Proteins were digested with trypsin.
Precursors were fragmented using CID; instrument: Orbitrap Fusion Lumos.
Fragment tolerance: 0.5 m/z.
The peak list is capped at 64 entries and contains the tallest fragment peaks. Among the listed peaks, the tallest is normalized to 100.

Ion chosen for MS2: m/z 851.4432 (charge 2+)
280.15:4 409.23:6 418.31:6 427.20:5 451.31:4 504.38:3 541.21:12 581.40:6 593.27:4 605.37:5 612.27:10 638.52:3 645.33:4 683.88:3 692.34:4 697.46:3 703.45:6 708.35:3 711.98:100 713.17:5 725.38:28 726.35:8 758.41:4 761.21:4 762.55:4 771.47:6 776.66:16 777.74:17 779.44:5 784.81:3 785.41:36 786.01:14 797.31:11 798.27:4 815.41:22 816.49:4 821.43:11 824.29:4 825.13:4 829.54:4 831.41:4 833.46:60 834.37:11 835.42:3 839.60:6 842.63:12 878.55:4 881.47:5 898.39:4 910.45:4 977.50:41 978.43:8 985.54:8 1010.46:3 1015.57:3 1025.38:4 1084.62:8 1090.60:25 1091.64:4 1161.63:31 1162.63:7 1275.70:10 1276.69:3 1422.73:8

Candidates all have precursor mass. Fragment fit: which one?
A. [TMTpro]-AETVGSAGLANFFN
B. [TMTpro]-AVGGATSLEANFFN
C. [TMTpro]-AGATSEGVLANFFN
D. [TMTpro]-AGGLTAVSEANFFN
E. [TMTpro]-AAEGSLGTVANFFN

The peptide is [TMTpro]-AGATSEGVLANFFN (C).

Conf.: near certain, 99%
Labelled peaks: {"y2": 280.15, "y3": 427.20, "y4": 541.21, "y5": 612.27, "y6": 725.38, "y8": 881.47, "y9": 1010.46, "b3": 504.38, "b4": 605.37, "b5": 692.34, "b6": 821.43, "b7": 878.55, "b8": 977.50, "b9": 1090.60, "b10": 1161.63, "b11": 1275.70, "b12": 1422.73, "y3-H2O": 409.23, "y6-NH3": 708.35, "precursor-H2O 2+": 842.63, "y6 13C": 726.35, "b8 13C": 978.43, "b9 13C": 1091.64, "b10 13C": 1162.63, "b11 13C": 1276.69}